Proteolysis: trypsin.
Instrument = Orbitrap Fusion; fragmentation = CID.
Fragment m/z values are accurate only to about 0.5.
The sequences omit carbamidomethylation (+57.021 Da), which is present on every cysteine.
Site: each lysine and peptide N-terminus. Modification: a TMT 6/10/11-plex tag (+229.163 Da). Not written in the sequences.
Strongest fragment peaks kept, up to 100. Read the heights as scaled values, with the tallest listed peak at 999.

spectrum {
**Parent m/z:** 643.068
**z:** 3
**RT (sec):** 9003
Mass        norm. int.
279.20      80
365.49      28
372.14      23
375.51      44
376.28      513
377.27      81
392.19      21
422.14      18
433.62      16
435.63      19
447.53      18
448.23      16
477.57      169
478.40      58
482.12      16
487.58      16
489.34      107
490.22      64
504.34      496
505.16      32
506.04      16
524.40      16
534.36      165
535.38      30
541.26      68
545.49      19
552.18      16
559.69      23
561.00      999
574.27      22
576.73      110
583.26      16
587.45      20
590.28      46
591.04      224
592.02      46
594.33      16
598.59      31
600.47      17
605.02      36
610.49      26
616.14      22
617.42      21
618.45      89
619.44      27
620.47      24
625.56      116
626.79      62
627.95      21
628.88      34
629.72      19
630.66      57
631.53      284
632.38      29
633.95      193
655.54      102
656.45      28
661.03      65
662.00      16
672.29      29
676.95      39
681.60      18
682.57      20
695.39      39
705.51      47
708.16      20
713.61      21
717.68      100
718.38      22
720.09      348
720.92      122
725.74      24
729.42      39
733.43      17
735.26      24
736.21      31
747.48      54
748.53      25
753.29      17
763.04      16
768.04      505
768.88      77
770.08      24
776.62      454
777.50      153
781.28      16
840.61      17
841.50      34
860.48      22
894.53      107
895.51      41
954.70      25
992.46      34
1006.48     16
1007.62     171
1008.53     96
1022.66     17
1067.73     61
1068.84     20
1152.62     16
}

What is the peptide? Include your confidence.
1. LAGELQLLLEEIK: 0.99

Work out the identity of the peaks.
y1: 376.28
y1 isotope: 377.27
y2: 489.34
b8^2: 534.36
b9^2: 591.04
y3: 618.45
y3 isotope: 619.44
b10^2 or y9-18^2: 655.54
b5-18: 695.39
b11^2: 720.09
y4: 747.48
y4 isotope: 748.53
b12^2: 776.62
b6: 841.50
y5: 860.48
b7: 954.70
b8: 1067.73
b8 isotope: 1068.84

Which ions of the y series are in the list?
y1, y2, y3, y4 and y5.

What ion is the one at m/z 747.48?
Identity of m/z 747.48: y4 - the last 4 residues (EEIK), charge 1+.